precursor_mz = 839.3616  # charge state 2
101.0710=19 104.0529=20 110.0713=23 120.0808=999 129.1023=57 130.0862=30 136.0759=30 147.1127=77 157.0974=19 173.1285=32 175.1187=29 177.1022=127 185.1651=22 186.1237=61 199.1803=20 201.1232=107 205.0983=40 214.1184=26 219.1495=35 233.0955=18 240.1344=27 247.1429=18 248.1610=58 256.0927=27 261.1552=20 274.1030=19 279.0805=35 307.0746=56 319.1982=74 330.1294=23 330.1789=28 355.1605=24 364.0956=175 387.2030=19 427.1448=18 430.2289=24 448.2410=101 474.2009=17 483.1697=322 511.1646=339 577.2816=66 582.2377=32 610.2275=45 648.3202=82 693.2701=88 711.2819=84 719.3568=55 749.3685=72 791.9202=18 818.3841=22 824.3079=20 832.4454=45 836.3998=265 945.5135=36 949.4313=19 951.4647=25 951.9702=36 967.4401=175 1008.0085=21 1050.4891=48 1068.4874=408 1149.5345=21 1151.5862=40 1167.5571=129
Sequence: C[Pyro-carbamidomethyl]YGFVTMSTAEEATK - 0.75; else something unlisted - 0.25
Peak assignments:
120.0808  immonium F
1068.4874  y10
511.1646  b4
483.1697  a4
836.3998  y8
364.0956  b3
967.4401  y9
1167.5571  y11
177.1022  int GF-CO
201.1232  int VT
448.2410  y4
693.2701  b6-H2O
711.2819  b6
648.3202  y6
147.1127  y1
319.1982  y3
749.3685  y7
577.2816  y5
248.1610  y2
129.1023  y1-H2O
307.0746  b2
610.2275  b5
205.0983  int GF
279.0805  a2
219.1495  int FV-CO
173.1285  int VT-CO
582.2377  a5
130.0862  y1-NH3
136.0759  immonium Y
430.2289  y4-H2O
330.1294  int AEE
818.3841  y8-H2O
104.0529  immonium M
824.3079  b7-H2O
949.4313  y9-H2O
247.1429  int FV
233.0955  int TM

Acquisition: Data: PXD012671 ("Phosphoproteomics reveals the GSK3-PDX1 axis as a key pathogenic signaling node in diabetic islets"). The study's record names Homo sapiens and Mus musculus. Conditions of this sample: material: pancreatic islets. Cleavage enzyme: trypsin. The instrument in this experiment was Q Exactive; ions were fragmented by HCD.